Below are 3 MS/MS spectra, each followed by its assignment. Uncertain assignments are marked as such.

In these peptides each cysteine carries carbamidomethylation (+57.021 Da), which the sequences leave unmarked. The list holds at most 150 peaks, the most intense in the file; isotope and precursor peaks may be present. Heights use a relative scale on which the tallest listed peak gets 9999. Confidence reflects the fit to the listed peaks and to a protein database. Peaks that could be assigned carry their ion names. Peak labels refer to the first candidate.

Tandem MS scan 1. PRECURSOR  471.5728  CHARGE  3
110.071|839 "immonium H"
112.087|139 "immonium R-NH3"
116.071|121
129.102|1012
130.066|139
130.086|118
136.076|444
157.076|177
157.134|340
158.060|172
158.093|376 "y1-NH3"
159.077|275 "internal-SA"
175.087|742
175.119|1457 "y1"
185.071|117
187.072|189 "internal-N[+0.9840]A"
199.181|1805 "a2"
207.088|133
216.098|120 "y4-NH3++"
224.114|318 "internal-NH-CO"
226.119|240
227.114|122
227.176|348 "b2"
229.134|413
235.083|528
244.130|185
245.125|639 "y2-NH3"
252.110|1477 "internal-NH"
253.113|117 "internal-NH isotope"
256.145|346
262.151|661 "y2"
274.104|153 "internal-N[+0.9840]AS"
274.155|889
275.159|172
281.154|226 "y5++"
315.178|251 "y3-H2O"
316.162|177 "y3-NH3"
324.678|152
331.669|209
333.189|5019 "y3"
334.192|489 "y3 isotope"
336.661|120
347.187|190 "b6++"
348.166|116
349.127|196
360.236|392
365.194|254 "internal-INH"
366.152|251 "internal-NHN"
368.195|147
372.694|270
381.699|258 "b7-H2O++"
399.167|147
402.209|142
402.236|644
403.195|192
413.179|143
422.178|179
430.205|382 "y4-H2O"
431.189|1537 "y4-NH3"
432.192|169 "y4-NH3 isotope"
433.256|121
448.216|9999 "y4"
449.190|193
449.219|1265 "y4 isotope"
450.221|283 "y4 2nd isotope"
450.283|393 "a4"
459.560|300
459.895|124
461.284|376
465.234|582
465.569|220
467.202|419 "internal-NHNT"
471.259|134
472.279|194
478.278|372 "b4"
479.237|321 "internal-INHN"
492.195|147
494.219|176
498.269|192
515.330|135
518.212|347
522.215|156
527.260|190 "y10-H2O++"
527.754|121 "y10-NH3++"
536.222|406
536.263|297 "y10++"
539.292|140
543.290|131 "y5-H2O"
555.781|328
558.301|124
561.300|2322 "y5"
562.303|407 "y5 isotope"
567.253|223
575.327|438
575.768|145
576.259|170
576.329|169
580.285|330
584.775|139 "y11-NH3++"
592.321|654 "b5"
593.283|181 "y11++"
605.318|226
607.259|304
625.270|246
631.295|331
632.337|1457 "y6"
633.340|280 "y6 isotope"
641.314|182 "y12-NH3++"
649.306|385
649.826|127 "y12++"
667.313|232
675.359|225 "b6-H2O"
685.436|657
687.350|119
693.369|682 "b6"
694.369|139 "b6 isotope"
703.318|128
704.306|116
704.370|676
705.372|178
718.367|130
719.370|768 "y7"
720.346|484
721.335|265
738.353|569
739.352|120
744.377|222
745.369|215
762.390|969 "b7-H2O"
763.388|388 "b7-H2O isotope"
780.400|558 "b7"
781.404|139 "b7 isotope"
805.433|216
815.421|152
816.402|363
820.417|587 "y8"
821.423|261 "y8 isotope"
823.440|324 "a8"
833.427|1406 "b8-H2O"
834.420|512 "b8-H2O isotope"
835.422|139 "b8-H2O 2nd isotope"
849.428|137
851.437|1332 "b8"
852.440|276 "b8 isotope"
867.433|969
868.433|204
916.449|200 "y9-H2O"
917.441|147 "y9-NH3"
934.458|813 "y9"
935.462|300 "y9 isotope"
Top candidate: IINHNTSAIN[+0.9840]ASR isolated at M+1 (good, 90%)

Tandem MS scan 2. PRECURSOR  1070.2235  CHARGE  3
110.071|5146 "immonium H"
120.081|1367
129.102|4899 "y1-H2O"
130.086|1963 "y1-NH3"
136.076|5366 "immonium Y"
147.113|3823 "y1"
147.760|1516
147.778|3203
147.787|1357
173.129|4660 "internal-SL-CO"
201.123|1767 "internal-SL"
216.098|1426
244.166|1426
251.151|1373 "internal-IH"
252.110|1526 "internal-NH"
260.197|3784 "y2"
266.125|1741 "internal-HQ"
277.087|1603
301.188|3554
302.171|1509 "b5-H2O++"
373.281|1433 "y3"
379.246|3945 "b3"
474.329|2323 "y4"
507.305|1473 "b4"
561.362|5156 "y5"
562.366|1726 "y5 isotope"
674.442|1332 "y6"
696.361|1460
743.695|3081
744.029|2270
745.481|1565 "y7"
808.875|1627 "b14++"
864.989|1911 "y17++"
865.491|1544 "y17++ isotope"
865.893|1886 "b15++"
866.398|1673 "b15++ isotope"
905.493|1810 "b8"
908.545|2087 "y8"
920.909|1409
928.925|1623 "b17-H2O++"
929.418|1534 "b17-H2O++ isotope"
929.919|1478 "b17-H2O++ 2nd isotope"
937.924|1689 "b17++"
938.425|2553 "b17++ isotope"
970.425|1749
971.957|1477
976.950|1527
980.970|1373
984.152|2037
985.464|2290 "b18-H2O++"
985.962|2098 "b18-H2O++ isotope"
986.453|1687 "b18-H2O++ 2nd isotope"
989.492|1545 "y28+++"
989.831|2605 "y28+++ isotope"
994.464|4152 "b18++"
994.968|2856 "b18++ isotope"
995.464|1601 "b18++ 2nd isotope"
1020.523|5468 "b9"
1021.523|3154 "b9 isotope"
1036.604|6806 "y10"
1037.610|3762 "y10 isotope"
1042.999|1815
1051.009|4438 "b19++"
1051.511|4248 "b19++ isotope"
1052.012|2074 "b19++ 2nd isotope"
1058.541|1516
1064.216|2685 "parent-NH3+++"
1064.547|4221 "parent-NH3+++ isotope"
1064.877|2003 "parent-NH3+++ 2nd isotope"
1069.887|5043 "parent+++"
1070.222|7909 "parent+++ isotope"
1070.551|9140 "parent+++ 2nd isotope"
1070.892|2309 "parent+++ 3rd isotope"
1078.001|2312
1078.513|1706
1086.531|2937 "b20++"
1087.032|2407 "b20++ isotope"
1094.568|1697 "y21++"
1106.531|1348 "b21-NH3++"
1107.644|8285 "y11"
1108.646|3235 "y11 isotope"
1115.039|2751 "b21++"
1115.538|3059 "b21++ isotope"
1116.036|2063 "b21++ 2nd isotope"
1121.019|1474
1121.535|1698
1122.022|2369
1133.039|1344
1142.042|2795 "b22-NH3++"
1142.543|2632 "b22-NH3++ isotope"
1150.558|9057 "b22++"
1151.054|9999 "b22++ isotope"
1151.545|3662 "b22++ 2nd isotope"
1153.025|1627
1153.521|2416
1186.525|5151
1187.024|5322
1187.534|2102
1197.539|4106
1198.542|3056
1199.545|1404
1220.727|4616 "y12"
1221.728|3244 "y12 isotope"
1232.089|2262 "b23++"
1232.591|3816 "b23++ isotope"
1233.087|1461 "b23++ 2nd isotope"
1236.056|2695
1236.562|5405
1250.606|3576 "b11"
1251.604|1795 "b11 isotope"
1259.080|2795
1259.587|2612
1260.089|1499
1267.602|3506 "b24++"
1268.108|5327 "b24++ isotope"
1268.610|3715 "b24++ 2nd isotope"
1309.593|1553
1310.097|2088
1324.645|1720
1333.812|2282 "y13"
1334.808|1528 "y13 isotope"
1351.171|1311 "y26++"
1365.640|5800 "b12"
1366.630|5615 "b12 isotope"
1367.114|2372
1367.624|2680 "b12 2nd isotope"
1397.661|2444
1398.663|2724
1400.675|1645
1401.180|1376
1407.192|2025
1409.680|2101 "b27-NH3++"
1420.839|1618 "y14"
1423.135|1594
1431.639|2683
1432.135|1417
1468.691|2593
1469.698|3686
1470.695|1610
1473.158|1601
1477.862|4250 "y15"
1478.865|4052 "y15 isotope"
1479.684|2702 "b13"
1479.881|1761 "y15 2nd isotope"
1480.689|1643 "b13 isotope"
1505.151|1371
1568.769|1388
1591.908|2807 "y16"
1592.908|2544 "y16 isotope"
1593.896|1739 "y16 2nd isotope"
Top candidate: KIHQNNGLDTEN[+0.9840]NHNGSLLAGAYAISTLIK isolated at M+1 (fair, 70%) / KIHQNNGLDTENN[+0.9840]HNGSLLAGAYAISTLIK isolated at M+1 (speculative, 25%)
The doubt is over which residue is modified.

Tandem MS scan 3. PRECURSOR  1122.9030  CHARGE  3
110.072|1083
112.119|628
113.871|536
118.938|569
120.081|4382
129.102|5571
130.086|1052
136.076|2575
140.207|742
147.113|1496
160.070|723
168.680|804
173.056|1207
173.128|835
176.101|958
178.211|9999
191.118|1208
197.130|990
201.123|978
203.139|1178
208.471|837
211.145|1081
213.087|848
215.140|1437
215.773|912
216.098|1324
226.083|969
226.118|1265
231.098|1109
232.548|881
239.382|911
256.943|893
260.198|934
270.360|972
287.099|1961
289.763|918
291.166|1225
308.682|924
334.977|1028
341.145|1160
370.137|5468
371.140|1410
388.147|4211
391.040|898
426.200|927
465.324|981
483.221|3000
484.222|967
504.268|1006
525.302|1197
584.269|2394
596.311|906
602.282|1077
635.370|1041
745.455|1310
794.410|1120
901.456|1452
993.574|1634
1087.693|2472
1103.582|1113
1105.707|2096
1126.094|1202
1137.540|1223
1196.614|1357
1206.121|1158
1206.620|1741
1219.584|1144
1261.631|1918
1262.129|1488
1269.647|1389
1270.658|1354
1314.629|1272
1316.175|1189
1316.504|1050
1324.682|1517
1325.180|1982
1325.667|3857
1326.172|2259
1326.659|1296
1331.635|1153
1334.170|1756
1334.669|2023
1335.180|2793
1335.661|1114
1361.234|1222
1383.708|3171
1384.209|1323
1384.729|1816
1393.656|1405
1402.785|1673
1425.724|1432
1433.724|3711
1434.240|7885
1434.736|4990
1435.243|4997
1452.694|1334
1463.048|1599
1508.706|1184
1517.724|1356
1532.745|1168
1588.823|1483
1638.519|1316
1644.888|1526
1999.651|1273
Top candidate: none found

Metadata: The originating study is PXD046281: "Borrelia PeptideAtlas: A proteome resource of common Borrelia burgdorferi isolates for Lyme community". Biological source: Borreliella burgdorferi. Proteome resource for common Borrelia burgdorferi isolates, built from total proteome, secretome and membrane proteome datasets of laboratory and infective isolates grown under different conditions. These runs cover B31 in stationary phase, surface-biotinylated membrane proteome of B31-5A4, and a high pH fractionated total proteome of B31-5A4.